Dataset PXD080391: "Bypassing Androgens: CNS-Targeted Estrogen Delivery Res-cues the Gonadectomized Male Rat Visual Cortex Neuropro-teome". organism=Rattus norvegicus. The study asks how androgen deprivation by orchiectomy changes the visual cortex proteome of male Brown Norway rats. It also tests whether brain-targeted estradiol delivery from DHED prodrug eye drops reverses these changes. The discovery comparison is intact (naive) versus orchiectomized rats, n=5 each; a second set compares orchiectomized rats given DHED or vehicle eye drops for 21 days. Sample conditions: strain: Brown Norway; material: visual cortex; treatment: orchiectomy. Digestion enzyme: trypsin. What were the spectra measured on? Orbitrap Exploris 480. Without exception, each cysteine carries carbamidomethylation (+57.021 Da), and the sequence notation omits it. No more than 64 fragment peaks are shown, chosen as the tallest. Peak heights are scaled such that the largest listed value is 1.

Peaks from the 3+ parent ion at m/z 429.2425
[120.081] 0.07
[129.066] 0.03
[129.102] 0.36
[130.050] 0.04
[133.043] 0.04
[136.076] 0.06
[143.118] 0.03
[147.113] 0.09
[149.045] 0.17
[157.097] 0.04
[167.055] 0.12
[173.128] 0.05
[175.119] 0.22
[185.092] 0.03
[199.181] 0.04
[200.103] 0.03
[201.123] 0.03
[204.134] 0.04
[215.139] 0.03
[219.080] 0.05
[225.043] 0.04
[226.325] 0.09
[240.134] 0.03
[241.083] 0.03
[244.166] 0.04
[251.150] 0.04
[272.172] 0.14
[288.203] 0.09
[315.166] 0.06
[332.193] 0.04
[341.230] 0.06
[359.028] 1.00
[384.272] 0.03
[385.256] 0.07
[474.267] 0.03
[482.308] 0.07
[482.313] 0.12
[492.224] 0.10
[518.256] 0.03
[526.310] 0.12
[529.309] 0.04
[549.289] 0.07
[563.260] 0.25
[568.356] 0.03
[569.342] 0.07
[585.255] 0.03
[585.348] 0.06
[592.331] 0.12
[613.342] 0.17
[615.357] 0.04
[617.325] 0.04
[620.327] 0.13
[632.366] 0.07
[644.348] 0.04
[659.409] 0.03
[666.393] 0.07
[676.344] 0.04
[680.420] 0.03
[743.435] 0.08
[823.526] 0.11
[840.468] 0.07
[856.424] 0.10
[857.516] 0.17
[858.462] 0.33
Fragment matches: y1 +R (175.119), y2 +L (288.203), y3 +P (385.256), y4 +P (482.308), y5 +S (569.342), y6 +P (666.393), b5 (549.289), b6 +A (620.327), a6 (592.331)
Ranked matches:
1. AHRPSAPSPPLR	90%
PTMs: none | Elemental formula: C56H92N20O15 | Explained intensity: 15% | Cleavages seen: 7 of 11 | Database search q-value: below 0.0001 | From protein: LysM and putative peptidoglycan-binding domain-containing protein 2 (Lysmd2, A0A8J8XSR6) | Organism: Rattus norvegicus | Precursor neutral mass: 1284.706 Da | Residues the ladder does not order: A1-S5